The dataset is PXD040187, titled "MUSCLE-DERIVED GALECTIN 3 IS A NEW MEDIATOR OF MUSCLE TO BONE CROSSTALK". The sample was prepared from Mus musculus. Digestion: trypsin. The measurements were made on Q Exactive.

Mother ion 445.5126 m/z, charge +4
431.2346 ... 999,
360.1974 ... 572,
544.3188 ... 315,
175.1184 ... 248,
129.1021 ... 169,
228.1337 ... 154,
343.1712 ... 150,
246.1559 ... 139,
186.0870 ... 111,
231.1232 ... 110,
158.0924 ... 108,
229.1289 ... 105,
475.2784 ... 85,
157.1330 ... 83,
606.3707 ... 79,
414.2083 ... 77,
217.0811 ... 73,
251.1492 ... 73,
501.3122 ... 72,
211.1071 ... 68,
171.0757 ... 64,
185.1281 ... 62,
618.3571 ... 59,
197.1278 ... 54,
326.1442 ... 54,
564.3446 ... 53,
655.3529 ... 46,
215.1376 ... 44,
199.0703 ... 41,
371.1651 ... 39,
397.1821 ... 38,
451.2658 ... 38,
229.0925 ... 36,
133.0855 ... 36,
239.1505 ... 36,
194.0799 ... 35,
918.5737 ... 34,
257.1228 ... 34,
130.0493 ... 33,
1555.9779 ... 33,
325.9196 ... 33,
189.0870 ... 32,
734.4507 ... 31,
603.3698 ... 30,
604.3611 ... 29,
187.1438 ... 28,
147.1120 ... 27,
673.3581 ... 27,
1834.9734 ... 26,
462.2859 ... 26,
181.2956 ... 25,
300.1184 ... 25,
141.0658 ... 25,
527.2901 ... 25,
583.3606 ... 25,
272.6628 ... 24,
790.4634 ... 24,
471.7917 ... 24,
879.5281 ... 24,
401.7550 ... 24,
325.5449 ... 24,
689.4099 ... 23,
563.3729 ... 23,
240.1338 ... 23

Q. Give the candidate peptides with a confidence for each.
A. VQKHLKALTSELANAR
Probability: 0.99

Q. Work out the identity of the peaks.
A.
175.12 y1
246.16 y2
360.20 y3
431.23 y4
544.32 y5
272.66 y5 2+
673.36 y6
228.13 b2
606.37 b5
618.36 b11 2+
158.09 y1-NH3
229.13 y2-NH3
343.17 y3-NH3
414.21 y4-NH3
527.29 y5-NH3
655.35 y6-H2O
211.11 b2-NH3
501.31 b9-H2O 2+
157.13 int AL-CO
171.08 int TS-H2O
185.13 int AL
186.09 int AN
187.14 int LT-CO
189.09 int TS
197.13 int LT-H2O
199.07 int SE-H2O
215.14 int LT
217.08 int SE
251.15 int HL
257.12 int ANA

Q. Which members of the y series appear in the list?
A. y1, y2, y3, y4, y5 and y6.

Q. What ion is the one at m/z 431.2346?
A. The ion y4 gives the peak at m/z 431.2346; it corresponds to the last 4 residues (ANAR), charge 1+.

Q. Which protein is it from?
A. Moesin (Msn, P26041), residues 518 to 533.

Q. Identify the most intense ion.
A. m/z 431.2346: y4, the last 4 residues (ANAR), charge 1+.